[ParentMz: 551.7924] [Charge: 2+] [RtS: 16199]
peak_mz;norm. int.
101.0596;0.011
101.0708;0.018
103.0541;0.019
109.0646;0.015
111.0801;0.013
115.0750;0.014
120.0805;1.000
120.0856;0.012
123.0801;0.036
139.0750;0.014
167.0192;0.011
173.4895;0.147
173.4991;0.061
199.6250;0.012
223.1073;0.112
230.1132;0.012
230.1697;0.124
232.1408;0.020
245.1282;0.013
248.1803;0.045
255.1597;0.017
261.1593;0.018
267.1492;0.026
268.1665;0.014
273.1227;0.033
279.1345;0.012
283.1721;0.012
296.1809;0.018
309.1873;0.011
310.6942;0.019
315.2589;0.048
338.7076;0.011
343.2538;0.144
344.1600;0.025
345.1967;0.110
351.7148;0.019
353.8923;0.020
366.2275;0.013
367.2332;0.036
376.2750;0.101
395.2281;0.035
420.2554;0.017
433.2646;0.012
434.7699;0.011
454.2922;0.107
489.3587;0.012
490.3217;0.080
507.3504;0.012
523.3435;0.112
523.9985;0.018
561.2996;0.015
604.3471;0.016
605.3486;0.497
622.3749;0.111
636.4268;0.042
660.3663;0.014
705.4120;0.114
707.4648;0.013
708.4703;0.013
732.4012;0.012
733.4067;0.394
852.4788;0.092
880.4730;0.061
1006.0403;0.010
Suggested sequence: (+229.16)-LFDQFFG [strong]
Molecular formula: C52[13C]4H76N9[15N]O13 | Matched intensity: 63% | Bonds covered: 5 of 6 | Specificity: one end was not made by the enzyme
Fragment assignments: imm. Q 101.07, imm. F 120.08, y2 223.11, intact tag 230.17, a1 315.26, b1 343.25, b2 490.32, b3 605.35, a4 705.41, b4 733.41, a5 852.48, b5 880.47

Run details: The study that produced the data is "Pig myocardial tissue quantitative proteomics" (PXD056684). Origin (species): Sus scrofa domesticus. Sample details: strain: Large White; material: myocardial tissue. The peptides result from digestion with trypsin. Which instrument and fragmentation? Orbitrap Fusion and HCD.